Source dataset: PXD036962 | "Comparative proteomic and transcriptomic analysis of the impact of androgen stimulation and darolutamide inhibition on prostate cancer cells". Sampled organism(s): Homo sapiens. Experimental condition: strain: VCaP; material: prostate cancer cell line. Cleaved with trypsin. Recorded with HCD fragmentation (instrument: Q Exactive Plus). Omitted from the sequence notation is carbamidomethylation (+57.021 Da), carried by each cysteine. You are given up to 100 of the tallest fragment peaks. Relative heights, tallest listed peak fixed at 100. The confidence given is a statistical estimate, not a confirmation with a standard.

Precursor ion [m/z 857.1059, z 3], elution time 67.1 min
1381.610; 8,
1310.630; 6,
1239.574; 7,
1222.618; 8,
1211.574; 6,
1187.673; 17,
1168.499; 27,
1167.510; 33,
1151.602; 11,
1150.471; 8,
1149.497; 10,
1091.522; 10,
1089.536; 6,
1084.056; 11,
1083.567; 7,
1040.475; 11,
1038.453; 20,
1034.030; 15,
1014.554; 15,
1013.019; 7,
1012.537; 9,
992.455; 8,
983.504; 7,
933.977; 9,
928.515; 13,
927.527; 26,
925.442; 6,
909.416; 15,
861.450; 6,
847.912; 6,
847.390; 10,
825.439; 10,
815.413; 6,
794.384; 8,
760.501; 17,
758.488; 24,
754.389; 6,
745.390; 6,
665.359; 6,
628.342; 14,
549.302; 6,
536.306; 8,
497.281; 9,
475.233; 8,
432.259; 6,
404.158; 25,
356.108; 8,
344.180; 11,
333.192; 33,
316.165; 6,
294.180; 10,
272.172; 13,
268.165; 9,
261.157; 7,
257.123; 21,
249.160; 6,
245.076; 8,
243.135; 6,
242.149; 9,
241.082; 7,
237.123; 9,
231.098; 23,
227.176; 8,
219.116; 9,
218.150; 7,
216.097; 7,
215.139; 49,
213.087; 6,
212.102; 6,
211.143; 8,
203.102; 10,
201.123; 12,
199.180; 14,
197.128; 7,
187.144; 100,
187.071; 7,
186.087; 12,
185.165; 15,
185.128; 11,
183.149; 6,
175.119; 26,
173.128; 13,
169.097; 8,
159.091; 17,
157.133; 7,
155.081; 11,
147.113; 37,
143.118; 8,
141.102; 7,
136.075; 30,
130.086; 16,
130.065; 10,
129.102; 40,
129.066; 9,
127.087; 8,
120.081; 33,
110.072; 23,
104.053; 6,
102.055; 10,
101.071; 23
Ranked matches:
#1 AGQM[Oxidation]VTVW[Dioxidation]AAGAGVAHSPPSTLVWK | strong
PTMs: oxidation on M4 and dioxidation on W8 | Chemical formula: C115H177N31O34S | Error: +6.4 ppm | Bonds covered: 13 of 24 | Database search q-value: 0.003 | Protein: Lamin-B2 (LMNB2, Q03252) | Location: 525-549 | Stretches of unproven order: A1-G2, W8-A9, A10-A15, P18-L22
Assignments:
ion	m/z
a2	101.071
M immonium	104.053
H immonium	110.072
b2	129.066
y1-H2O	129.102
y1-NH3	130.086
y1	147.113
W immonium	159.091
int. GAG	186.087
b3	257.123
y2-NH3	316.165
y2	333.192
b4	404.158
y3	432.259
y15-NH3(2+)	745.390
y8	927.527
y18(2+)	933.977
y19(2+)	983.504
b9	992.455
y9	1014.554
y20(2+)	1034.030
y21(2+)	1083.567
y10	1151.602